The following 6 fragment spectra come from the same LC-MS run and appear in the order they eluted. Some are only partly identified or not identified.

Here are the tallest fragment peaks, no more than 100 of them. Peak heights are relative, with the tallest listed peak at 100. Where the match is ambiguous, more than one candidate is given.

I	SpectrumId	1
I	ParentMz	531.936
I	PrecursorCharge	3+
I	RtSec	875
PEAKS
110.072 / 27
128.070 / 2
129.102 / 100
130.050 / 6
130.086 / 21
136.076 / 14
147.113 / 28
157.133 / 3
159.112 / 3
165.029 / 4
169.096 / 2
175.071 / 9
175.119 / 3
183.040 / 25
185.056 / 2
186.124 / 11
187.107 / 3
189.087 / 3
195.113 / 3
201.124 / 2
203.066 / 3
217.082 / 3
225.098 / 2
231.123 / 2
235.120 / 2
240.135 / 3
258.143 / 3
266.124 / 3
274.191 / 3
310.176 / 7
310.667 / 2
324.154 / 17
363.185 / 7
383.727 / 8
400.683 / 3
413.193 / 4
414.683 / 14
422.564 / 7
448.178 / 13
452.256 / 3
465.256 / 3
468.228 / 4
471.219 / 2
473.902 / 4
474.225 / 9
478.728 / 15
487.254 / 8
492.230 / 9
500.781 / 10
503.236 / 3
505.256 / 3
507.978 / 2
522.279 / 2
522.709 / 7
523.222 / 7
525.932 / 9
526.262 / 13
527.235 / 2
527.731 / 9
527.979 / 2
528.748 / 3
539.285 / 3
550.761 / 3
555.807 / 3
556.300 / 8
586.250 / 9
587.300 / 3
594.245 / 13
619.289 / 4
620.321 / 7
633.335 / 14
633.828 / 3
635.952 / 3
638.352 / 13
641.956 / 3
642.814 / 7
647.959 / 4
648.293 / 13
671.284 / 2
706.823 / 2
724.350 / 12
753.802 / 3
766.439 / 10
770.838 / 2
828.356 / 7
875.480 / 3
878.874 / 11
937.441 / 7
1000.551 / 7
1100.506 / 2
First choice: C[+39.9949]GKHQPHKVTQYK
Reliability: 70%
Fragment assignments: 110.072 (H immonium) | 129.102 (y_1-18) | 130.086 (y_1-17) | 136.076 (Y immonium) | 147.113 (y_1) | 186.124 (int(GK)) | 201.124 (int(VT)) | 235.120 (int(PH)) | 266.124 (int(HQ)) | 310.176 (y_2) | 383.727 (y_6^2) | 414.683 (b_7^2) | 422.564 (y_10^3) | 448.178 (b_4-18) | 452.256 (y_7^2) | 478.728 (b_8^2) | 500.781 (y_8^2) | 525.932 (prec-18^3) | 526.262 (prec-17^3) | 539.285 (y_4) | 555.807 (y_9-18^2) | 556.300 (y_9-17^2) | 594.245 (b_5) | 633.335 (y_10^2) | 638.352 (y_5) | 642.814 (b_11^2) | 724.350 (b_12^2) | 766.439 (y_6) | 828.356 (b_7) | 1000.551 (y_8)

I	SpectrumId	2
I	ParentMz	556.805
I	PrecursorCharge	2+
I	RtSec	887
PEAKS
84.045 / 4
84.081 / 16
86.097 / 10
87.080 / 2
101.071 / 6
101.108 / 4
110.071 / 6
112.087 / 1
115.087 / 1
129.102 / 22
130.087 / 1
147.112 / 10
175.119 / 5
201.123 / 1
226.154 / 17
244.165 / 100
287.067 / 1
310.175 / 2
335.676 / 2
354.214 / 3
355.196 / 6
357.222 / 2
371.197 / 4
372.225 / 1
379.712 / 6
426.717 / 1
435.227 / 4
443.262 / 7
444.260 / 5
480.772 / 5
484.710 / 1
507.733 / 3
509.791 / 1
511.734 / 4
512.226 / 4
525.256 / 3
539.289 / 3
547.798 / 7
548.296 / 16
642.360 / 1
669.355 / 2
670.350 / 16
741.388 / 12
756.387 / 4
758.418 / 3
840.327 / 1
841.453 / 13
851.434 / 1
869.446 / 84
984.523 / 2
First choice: LSRSPEAQPK
Reliability: 99%
Fragment assignments: 84.045 (E-18 immonium) | 84.081 (K-17 immonium) | 86.097 (L/I immonium) | 101.071 (Q immonium) | 101.108 (K immonium) | 112.087 (R-17 immonium) | 129.102 (y_1-18) | 130.087 (y_1-17) | 147.112 (y_1) | 201.123 (b_2) | 226.154 (y_2-18) | 244.165 (y_2) | 335.676 (b_6^2) | 354.214 (y_3-18) | 355.196 (y_3-17) | 357.222 (b_3) | 371.197 (b_7^2) | 372.225 (y_3) | 426.717 (b_8-17^2) | 435.227 (b_8^2) | 443.262 (y_4) | 444.260 (b_4) | 547.798 (prec-18^2) | 548.296 (prec-17^2) | 642.360 (a_6) | 669.355 (y_6) | 670.350 (b_6) | 741.388 (b_7) | 756.387 (y_7) | 841.453 (a_8) | 851.434 (b_8-18) | 869.446 (b_8)

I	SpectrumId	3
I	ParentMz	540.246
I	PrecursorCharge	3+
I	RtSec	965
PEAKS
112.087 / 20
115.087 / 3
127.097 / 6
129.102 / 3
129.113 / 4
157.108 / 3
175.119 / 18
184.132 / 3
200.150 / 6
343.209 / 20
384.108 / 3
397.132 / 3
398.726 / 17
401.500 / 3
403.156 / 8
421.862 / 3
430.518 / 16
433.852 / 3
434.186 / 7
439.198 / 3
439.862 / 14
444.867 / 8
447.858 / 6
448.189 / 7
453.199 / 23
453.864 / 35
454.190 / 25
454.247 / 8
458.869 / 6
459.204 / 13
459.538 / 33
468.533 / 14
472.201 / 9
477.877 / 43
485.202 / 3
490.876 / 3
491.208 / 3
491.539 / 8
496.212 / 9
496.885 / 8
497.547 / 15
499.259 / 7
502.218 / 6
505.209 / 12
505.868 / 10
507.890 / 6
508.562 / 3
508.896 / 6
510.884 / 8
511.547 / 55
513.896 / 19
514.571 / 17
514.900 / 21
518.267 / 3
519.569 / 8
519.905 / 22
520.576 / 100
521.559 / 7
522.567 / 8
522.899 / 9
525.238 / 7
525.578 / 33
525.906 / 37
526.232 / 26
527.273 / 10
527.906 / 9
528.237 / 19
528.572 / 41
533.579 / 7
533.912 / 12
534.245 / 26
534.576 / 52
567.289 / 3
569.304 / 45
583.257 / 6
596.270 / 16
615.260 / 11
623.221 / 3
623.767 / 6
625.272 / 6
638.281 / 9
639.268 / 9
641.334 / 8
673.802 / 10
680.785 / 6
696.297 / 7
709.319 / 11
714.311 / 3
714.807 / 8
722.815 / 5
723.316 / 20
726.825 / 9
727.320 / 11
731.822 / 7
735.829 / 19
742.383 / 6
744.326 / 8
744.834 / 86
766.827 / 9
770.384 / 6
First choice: unassigned

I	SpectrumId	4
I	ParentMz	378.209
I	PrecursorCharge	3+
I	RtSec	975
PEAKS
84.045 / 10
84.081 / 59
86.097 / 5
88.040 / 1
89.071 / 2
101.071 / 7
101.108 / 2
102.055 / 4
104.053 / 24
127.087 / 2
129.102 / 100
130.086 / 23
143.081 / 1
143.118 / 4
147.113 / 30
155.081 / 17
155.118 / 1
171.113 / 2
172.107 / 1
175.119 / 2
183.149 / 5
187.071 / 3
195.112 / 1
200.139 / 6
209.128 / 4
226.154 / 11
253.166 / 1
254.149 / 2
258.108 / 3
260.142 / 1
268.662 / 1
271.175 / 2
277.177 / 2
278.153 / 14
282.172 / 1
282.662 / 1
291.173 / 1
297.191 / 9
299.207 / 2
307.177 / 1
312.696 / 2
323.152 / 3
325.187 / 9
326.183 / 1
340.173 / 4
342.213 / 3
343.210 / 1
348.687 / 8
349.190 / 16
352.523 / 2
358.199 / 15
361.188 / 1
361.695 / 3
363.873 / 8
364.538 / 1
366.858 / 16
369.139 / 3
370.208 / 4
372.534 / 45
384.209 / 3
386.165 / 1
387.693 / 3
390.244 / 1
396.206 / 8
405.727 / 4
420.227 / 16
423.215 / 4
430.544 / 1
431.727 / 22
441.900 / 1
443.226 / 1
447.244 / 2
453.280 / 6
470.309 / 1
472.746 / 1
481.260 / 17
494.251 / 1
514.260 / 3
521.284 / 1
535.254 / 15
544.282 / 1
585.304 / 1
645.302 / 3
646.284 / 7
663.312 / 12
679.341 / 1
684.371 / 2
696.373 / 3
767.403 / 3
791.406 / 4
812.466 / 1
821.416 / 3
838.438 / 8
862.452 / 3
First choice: [+43.0058]-KVAKQDAAMK
Reliability: 90%
Fragment assignments: 84.045 (Q-17 immonium) | 84.081 (K-17 immonium) | 88.040 (D immonium) | 101.071 (Q immonium) | 101.108 (K immonium) | 104.053 (M immonium) | 127.087 (b_2-18^2) | 129.102 (y_1-18) | 130.086 (y_1-17) | 143.081 (int(AA)) | 143.118 (int(VA-28)) | 147.113 (y_1) | 171.113 (int(VA)) | 172.107 (b_1) | 187.071 (int(DA)) | 200.139 (int(AK)) | 253.166 (b_2-18) | 254.149 (b_2-17) | 258.108 (int(DAA)) | 260.142 (y_2-18) | 271.175 (b_2) | 278.153 (y_2) | 291.173 (b_5-17^2) | 299.207 (int(VAK)) | 323.152 (y_6-18^2) | 325.187 (b_3-17) | 342.213 (b_3) | 348.687 (b_6-17^2) | 349.190 (y_3) | 372.534 (prec-17^3) | 384.209 (b_7-17^2) | 386.165 (int(QDAA)) | 387.693 (y_7-17^2) | 396.206 (y_7^2) | 420.227 (y_4) | 423.215 (y_8-17^2) | 431.727 (y_8^2) | 443.226 (int(AKQD)) | 453.280 (b_4-17) | 470.309 (b_4) | 472.746 (y_9-17^2) | 481.260 (y_9^2) | 535.254 (y_5) | 645.302 (y_6-18) | 646.284 (y_6-17) | 663.312 (y_6) | 696.373 (b_6-17) | 767.403 (b_7-17) | 791.406 (y_7) | 838.438 (b_8-17) | 862.452 (y_8)

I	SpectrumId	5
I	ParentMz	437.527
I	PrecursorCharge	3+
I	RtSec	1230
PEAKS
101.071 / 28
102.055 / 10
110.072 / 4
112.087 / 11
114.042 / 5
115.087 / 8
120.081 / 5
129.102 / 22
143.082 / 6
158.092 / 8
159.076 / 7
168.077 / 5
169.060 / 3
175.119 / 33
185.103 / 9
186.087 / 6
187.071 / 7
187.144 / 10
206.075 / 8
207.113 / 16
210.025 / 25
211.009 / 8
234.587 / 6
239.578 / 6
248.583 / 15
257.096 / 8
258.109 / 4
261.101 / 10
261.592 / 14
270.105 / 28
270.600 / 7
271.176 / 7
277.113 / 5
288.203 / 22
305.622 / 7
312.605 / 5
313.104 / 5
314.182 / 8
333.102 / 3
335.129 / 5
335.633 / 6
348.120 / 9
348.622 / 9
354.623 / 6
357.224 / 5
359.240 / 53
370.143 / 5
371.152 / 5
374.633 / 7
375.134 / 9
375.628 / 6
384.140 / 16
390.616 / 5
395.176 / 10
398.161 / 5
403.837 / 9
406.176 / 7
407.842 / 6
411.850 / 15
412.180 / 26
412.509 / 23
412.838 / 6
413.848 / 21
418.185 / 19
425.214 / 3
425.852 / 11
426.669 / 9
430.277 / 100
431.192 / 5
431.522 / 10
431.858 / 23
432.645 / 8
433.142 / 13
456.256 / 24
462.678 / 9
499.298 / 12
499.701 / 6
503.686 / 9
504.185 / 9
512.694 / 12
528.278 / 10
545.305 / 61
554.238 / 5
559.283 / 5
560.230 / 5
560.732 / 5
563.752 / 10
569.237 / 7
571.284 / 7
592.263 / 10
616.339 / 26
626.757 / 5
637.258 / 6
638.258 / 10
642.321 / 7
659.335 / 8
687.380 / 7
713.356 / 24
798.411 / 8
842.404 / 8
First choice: QGKQEAADAALR with an iron(III) ion in place of three protons (+52.911 Da); the site is not settled
Reliability: 90%
Fragment assignments: 101.071 (a_1) | 112.087 (R-17 immonium) | 158.092 (a_2) | 168.077 (b_2-18) | 169.060 (b_2-17) | 175.119 (y_1) | 186.087 (b_2) | 258.109 (int(AAD)) | 271.176 (y_2-17) | 288.203 (y_2) | 312.605 (b_5^2) | 314.182 (b_3) | 348.120 (b_6^2) | 359.240 (y_3) | 374.633 (b_7-18^2) | 425.214 (b_4-17) | 430.277 (y_4) | 431.522 (prec-18^3) | 528.278 (y_5-17) | 545.305 (y_5) | 554.238 (y_10-18^2) | 616.339 (y_6) | 687.380 (y_7)

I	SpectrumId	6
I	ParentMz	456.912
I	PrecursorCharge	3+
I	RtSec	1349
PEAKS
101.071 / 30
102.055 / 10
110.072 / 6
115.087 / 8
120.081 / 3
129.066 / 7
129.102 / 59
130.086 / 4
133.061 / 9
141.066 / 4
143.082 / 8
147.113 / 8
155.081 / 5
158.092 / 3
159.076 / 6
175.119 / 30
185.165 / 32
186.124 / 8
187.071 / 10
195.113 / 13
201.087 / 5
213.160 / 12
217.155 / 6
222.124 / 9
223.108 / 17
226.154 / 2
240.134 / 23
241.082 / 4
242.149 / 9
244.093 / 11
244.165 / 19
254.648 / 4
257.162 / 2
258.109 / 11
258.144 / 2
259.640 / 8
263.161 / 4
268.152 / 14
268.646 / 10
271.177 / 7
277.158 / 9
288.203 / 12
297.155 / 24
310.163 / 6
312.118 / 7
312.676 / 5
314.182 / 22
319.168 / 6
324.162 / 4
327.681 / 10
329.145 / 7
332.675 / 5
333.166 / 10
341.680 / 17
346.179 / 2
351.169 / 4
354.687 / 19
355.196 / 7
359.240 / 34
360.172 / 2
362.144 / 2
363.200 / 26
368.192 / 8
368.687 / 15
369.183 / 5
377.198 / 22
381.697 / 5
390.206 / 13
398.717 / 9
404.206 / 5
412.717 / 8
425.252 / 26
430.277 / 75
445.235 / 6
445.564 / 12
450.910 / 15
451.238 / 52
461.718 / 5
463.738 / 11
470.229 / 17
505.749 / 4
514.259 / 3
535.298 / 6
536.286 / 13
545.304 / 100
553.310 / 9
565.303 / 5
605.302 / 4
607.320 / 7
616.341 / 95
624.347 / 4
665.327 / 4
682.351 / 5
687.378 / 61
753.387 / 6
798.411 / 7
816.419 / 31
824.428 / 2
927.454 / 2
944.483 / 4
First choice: KQ[-17.0265]GKQEAADAALR
Reliability: 75%
Fragment assignments: 101.071 (Q immonium) | 102.055 (E immonium) | 115.087 (int(AA-28)) | 143.082 (int(AA)) | 158.092 (y_1-17) | 159.076 (int(AD-28)) | 175.119 (y_1) | 186.124 (int(GK)) | 187.071 (int(AD)) | 201.087 (int(EA)) | 222.124 (b_2-18) | 223.108 (b_2-17) | 240.134 (b_2) | 257.162 (int(KQ)) | 258.109 (int(QE)) | 268.152 (b_5-18^2) | 268.646 (b_5-17^2) | 271.177 (y_2-17) | 277.158 (b_5^2) | 288.203 (y_2) | 297.155 (b_3) | 314.182 (int(GKQ)) | 329.145 (int(QEA)) | 332.675 (b_6-18^2) | 333.166 (b_6-17^2) | 341.680 (b_6^2) | 359.240 (y_3) | 368.192 (b_7-18^2) | 368.687 (b_7-17^2) | 377.198 (b_7^2) | 404.206 (b_8-17^2) | 412.717 (b_8^2) | 425.252 (b_4) | 430.277 (y_4) | 450.910 (prec-18^3) | 451.238 (prec-17^3) | 461.718 (b_9-17^2) | 463.738 (y_9-18^2) | 470.229 (b_9^2) | 505.749 (b_10^2) | 535.298 (b_5-18) | 536.286 (b_5-17) | 545.304 (y_5) | 553.310 (b_5) | 565.303 (y_11^2) | 616.341 (y_6) | 665.327 (b_6-17) | 682.351 (b_6) | 687.378 (y_7) | 753.387 (b_7) | 798.411 (y_8-18) | 816.419 (y_8) | 824.428 (b_8) | 927.454 (y_9-17) | 944.483 (y_9)

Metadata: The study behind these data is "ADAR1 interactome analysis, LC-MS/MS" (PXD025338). This one is from Homo sapiens. The study examines how the E3 ubiquitin ligase SMURF2 regulates the RNA editing enzyme ADAR1p110 and its protein-protein interactions. Tagged ADAR1p110 or MYC-tagged proteins were immunoprecipitated from transduced HEK-293T cells and the co-purified proteins were identified by LC-MS/MS. Recorded for this sample: strain: HEK-293T; material: cells. For digestion, trypsin was used. Instrument: Q Exactive; fragmentation: HCD.